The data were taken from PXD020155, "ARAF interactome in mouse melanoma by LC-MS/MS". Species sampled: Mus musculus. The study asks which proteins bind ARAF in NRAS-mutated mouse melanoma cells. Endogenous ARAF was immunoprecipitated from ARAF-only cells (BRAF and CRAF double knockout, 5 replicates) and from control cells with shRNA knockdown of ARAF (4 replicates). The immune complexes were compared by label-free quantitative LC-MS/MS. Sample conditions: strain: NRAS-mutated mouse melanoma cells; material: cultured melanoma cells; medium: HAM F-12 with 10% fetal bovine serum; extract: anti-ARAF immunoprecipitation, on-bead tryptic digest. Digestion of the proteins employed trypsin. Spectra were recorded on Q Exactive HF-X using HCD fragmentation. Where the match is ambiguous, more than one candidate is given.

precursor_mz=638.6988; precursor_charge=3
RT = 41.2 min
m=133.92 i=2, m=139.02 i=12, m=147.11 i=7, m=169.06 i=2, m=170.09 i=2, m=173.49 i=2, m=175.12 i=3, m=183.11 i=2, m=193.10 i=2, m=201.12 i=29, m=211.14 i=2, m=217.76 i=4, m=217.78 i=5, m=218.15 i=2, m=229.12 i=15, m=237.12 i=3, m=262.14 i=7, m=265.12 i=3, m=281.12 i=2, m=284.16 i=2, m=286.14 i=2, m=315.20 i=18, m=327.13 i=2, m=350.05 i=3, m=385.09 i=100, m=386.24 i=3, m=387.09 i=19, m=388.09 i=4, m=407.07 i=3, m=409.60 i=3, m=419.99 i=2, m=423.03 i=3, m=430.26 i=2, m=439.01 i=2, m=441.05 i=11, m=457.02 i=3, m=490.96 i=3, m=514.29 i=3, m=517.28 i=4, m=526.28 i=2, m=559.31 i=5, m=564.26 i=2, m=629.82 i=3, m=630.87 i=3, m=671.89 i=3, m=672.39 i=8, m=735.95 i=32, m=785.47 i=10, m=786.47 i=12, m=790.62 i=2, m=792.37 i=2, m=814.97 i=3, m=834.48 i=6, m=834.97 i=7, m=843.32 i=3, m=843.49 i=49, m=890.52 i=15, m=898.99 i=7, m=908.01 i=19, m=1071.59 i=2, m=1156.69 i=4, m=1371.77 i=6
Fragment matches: y1 at 147.11, a2 at 201.12, internal PL at 211.14, y2 at 218.15, b2 at 229.12, b3 at 286.14, y3 at 315.20, y4 at 386.24, y6 at 514.29, y12++ at 630.87, y14++ at 735.95, y15++ at 786.47, y16++ at 814.97, y17-H2O++ at 834.48, y17-NH3++ at 834.97, y17++ at 843.49, y18-H2O++ at 898.99, y18++ at 908.01
Candidate peptides:
  VEGGTPLFTLRKTGAAPAK	very high, 99%
Modified residues: none
Theoretical neutral mass: 1913.0734 Da
Mass error: +0.6 ppm
Protein match: Dihydrolipoyllysine-residue succinyltransferase component of 2-oxoglutarate dehydrogenase complex, mitochondrial (Dlst, Q9D2G2)
Protein positions: 135-153
Measured neutral mass: 1913.075 Da
Order taken from the database: P6-L7, F8-T13, G14-A15